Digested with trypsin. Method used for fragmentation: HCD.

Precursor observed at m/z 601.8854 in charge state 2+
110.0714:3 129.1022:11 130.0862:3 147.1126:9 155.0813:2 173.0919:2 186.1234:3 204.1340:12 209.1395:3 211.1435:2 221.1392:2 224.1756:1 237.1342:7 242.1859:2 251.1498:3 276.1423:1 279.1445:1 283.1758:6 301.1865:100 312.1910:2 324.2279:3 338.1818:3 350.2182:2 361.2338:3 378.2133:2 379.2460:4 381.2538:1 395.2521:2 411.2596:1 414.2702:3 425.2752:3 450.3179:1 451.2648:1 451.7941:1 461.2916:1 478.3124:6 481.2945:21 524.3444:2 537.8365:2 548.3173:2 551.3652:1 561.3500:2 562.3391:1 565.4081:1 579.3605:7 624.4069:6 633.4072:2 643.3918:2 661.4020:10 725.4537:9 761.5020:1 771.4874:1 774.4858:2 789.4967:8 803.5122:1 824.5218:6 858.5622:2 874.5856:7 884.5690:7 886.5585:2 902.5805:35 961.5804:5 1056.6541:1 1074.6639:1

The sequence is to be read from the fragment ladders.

The neutral mass is 1201.756 Da for the 2+ precursor at m/z 601.8854.

Take water plus a proton (19.018) as the start and read the y series from the C-terminus:
y1 147.1126: +128.0948 = K
y2 204.1340: +57.0214 = G
y3 301.1865: +97.0525 = P
y4 414.2702: +113.0837 = L/I
y6 624.4069: +210.1367 = a gap (could be L/I + P, in either order)
y7 725.4537: +101.0468 = T
y8 824.5218: +99.0681 = V
y9 961.5804: +137.0586 = H
y10 1074.6639: +113.0835 = L/I
From the last y ion to the whole peptide (MH+): 128.10 = K

From a start of one proton (1.007), the b ions read from the N-terminal end:
b2 242.1859: +241.1786 = a gap (could be K + L/I, in either order)
b3 379.2460: +137.0601 = H
b4 478.3124: +99.0664 = V
b5 579.3605: +101.0481 = T
b7 789.4967: +210.1362 = a gap (could be L/I + P, in either order)
b8 902.5805: +113.0838 = L/I
b10 1056.6541: +154.0736 = a gap (could be G + P, in either order)
Between the last b ion and the whole peptide (MH+ - H2O): 128.10 = K

What the steps support is KLHVT{210.1362}LPGK; they leave the rest open. L = Leu or Ile.

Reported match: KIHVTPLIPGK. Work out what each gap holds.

PL weighs 210.137, for the gap of 210.1362.
Calculated mass 1201.755 Da; observed 1201.756 Da.

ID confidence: 0.99
Peak identities: 147.1126 is y1, 204.1340 is y2, 301.1865 is y3, 414.2702 is y4, 624.4069 is y6, 725.4537 is y7, 824.5218 is y8, 961.5804 is y9, 481.2945 is y9^2, 1074.6639 is y10, 537.8365 is y10^2, 242.1859 is b2, 379.2460 is b3, 478.3124 is b4, 579.3605 is b5, 789.4967 is b7, 395.2521 is b7^2, 902.5805 is b8, 451.7941 is b8^2, 1056.6541 is b10, 129.1022 is y1-H2O, 130.0862 is y1-NH3, 186.1234 is y2-H2O, 283.1758 is y3-H2O, 224.1756 is b2-H2O, 361.2338 is b3-H2O, 561.3500 is b5-H2O, 562.3391 is b5-NH3, 771.4874 is b7-H2O, 884.5690 is b8-H2O, 450.3179 is a4, 551.3652 is a5, 761.5020 is a7, 874.5856 is a8, 155.0813 is internal PG, 209.1395 is internal HV-CO, 211.1435 is internal PL, 237.1342 is internal HV, 251.1498 is internal IH, 312.1910 is internal TPL, 324.2279 is internal PLI, 338.1818 is internal HVT, 350.2182 is internal IHV, 411.2596 is internal VTPL, 425.2752 is internal TPLI, 451.2648 is internal IHVT, 110.0714 is Imm-H